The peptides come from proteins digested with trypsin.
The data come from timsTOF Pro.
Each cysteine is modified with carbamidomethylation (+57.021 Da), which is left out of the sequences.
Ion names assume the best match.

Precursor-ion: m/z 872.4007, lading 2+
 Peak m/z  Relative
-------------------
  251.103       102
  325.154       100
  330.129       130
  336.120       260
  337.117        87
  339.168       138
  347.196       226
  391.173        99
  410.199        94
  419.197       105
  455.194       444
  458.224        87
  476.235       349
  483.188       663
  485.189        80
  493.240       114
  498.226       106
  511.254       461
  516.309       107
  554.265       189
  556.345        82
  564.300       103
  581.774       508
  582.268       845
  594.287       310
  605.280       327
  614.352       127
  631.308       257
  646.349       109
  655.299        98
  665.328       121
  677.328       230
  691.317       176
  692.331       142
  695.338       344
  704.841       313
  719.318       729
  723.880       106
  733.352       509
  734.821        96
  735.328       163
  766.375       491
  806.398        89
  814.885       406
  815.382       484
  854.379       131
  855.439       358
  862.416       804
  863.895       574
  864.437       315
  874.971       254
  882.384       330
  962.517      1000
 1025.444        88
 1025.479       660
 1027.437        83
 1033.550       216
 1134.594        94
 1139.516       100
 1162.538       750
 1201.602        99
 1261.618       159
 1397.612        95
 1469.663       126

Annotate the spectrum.
347.196 -> y3, 476.235 -> y4, 605.280 -> y5, 862.416 -> y8, 1025.479 -> y9, 1162.538 -> y10, 581.774 -> y10^2+, 1261.618 -> y11, 631.308 -> y11^2+, 704.841 -> y12^2+, 733.352 -> y13^2+, 814.885 -> y14^2+, 336.120 -> b3, 483.188 -> b4, 719.318 -> b6, 882.384 -> b7, 1139.516 -> b10, 1397.612 -> b12, 734.821 -> b13^2+, 458.224 -> y4-18, 251.103 -> a2, 455.194 -> a4, 691.317 -> a6, 863.895 -> precursor-17^2+, 330.129 -> int. EEA, 735.328 -> b13^2+ isotope, 815.382 -> y14^2+ isotope

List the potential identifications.
DYGFVHYGSIEEAEK [confident, 99%]

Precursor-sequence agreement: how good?
From the calculated m/z, 872.3967, an error of +4.6 ppm follows.